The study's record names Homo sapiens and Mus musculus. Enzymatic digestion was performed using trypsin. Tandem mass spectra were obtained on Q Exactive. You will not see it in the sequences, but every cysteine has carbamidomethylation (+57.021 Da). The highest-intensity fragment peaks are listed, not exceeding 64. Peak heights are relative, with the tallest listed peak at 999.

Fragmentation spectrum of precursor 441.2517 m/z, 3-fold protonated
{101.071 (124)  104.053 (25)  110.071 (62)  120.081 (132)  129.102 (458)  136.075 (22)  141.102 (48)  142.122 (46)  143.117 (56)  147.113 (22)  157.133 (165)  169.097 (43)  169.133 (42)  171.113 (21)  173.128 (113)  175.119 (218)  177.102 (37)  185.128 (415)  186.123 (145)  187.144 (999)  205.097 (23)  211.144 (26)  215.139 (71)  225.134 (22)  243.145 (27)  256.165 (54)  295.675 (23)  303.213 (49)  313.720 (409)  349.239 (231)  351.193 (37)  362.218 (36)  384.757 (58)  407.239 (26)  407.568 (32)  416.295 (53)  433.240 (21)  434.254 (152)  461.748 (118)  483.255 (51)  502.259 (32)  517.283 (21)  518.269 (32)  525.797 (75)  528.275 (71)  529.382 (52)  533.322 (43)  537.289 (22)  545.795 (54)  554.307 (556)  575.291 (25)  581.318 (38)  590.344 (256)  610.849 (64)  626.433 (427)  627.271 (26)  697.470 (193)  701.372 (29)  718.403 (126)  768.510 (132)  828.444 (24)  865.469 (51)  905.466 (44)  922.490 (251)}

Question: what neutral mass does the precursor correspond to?
The expression (m/z − 1.00728) × 3 evaluates to 1320.733 Da.

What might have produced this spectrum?
TIGKGFQGVMKR, almost certain, 99%

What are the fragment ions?
y1 +R 175.119, y2 +K 303.213, y3 +M 434.254, y4 +V 533.322, y5 +G 590.344, y5(2+) 295.675, y6 +Q 718.403, y7 +F 865.469, y7(2+) 433.240, y8 +G 922.490, y8(2+) 461.748, y9(2+) +K 525.797, y10(2+) +G 554.307, y11(2+) +I 610.849, y11(3+) 407.568, b2 +TI 215.139, y6-NH3 701.372, y6-NH3(2+) 351.193, y8-NH3 905.466, y9-NH3(2+) 517.283, y10-NH3(2+) 545.795, a2 187.144, IG-CO internal 143.117, IG internal 171.113, GF-CO internal 177.102, GK internal 186.123, GF internal 205.097, GKG internal 243.145, Imm-Q 101.071, Imm-M 104.053, Imm-F 120.081